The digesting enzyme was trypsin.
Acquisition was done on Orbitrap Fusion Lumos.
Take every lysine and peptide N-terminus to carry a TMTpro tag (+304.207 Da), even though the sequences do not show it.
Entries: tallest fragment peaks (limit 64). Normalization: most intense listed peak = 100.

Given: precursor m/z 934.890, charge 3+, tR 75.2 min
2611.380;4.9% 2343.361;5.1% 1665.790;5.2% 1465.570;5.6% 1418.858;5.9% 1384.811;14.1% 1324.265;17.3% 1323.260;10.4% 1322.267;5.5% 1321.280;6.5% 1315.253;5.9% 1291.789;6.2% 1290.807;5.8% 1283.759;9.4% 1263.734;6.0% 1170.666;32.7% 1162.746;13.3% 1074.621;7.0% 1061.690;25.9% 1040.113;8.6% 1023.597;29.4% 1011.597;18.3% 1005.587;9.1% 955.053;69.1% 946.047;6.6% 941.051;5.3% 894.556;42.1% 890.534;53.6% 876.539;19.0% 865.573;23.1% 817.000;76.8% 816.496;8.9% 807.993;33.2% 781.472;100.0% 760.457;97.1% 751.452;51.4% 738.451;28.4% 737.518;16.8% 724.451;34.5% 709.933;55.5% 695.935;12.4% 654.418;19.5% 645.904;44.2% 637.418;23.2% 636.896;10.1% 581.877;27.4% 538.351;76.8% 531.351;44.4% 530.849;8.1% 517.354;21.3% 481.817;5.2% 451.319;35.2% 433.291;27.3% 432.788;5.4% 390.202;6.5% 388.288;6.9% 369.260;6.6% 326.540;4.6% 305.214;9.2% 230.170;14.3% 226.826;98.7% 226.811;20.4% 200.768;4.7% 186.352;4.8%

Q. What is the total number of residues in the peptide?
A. Residues: 17.

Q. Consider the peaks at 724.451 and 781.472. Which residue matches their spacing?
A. Subtraction gives 57.021, which matches the residue mass of glycine (G) (57.021).

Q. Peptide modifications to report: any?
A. No reportable modification.

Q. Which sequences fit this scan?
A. KQPVTQQTLFELGSVSK
Assignment confidence: 99%
Also possible: none

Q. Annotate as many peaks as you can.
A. 781.47 [y5] | 760.46 [b8(2+)] | 538.35 [y2] | 817.00 [b9(2+)] | 955.05 [b11(2+)] | 709.93 [b7(2+)] | 890.53 [b10(2+)] | 751.45 [b8-18(2+)] | 531.35 [b4(2+)] | 645.90 [b6(2+)] | 894.56 [y6] | 451.32 [y1] | 724.45 [y4] | 807.99 [b9-18(2+)] | 1170.67 [y8] | 1023.60 [y7] | 581.88 [b5(2+)] | 433.29 [b2(2+)] | 1061.69 [b4] | 637.42 [y3] | 865.57 [b2] | 876.54 [y6-18] | 1011.60 [b12(2+)] | 737.52 [b1] | 1162.75 [b5] | 636.90 [b6-18(2+)] | 1283.76 [y9] | 305.21 [intact tag] | 1005.59 [y7-18] | 1040.11 [b13(2+)] | 1074.62 [b14-18(2+)] | 369.26 [b1(2+)] | 946.05 [b11-18(2+)] | 390.20 [internal LFE] | 1418.86 [b7] | 1290.81 [b6] | 481.82 [b3(2+)]

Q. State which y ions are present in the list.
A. y1, y2, y3, y4, y5, y6, y7, y8 and y9.